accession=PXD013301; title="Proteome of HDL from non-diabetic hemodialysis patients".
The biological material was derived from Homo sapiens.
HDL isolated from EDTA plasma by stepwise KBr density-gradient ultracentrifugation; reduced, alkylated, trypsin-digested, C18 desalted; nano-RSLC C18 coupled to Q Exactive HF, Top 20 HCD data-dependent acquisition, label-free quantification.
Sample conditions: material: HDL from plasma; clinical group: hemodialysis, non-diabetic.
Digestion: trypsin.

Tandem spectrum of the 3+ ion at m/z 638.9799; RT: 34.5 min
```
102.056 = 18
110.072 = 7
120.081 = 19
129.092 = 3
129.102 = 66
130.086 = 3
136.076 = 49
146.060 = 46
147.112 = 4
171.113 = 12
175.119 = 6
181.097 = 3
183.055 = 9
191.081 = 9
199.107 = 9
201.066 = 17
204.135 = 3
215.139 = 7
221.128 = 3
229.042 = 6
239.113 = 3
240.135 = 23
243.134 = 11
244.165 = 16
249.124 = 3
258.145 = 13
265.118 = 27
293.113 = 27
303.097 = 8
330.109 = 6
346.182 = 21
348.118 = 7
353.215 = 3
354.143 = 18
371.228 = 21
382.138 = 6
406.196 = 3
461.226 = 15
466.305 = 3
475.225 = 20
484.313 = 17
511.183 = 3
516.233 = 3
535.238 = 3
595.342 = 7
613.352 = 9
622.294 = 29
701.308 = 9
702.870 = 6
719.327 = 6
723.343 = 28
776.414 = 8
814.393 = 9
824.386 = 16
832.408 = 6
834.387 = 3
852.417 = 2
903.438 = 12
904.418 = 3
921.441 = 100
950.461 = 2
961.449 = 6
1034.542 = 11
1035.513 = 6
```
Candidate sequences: {"W[Dioxidation]YEIEKIPTTFENGR": "very likely"}
Modifications: dioxidation on W1; Chemical formula: C87H127N21O28; Calculated mass: 1913.9159 Da; Intensity explained: 67%; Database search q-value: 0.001; Species: Homo sapiens; Neutral mass: 1913.918 Da; Residues the ladder does not order: W1-Y2, I4-K6, N13-G14
Interpreted peaks:
- 102.056: imm(E)
- 120.081: imm(F)
- 136.076: imm(Y)
- 171.113: int(PT-CO)
- 175.119: y1
- 181.097: int(PT-H2O)
- 191.081: a1
- 199.107: int(PT)
- 215.139: int(EI-CO)
- 221.128: int(TF-CO)
- 240.135: int(EK-H2O)
- 243.134: int(EI)
- 249.124: int(TF)
- 258.145: int(EK)
- 265.118: int(YE-CO)
- 293.113: int(YE)
- 346.182: y3
- 353.215: int(IEK-H2O)
- 354.143: a2
- 371.228: int(IEK)
- 382.138: b2
- 406.196: int(YEI)
- 461.226: y8++
- 475.225: y4
- 484.313: int(IEKI)
- 511.183: b3
- 535.238: int(YEIE)
- 622.294: y5
- 702.870: y12++
- 723.343: y6
- 824.386: y7
- 903.438: y8-H2O
- 904.418: y8-NH3
- 921.441: y8
- 1034.542: y9